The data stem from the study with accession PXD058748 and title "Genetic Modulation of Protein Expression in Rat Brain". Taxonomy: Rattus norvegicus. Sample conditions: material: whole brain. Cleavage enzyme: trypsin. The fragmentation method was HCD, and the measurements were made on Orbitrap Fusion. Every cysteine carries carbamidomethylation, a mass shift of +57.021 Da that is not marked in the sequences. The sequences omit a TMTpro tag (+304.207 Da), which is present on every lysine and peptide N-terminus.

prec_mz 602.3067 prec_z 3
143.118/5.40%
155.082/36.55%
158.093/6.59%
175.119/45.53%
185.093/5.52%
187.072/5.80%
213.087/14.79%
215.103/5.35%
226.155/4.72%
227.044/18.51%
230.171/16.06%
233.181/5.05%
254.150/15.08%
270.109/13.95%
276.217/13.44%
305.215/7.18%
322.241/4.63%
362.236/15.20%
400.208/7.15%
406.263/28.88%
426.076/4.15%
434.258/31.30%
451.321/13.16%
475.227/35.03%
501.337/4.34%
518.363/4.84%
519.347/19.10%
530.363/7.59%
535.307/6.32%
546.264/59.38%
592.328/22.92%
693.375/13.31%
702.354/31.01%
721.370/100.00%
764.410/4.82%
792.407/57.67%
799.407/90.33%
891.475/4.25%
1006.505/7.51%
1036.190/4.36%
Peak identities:
721.370,b4+
799.407,y9+
546.264,y6+
792.407,b5+
175.119,y1+
155.082,int. PG
475.227,y5+
434.258,b1+
702.354,y8+
406.263,a1+
592.328,b3+
254.150,int. PGV
213.087,int. DP
270.109,int. DPG
693.375,a4+
1006.505,b7+
305.215,whole tag
400.208,y9++
158.093,y1-NH3+
535.307,b2+
187.072,int. GE
185.093,int. DP-CO
215.103,int. VD
764.410,a5+
891.475,b6+
Peptide candidates:
* ETGEAVDPGVAGAGDR | very strong
Mods: only the fixed ones; Calculated monoisotopic mass: 1803.8924 Da; Intensity explained: 82%; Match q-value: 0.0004; Protein match: Glutamate-rich 5 (Erich5, F1M6T7); Protein positions: 363-378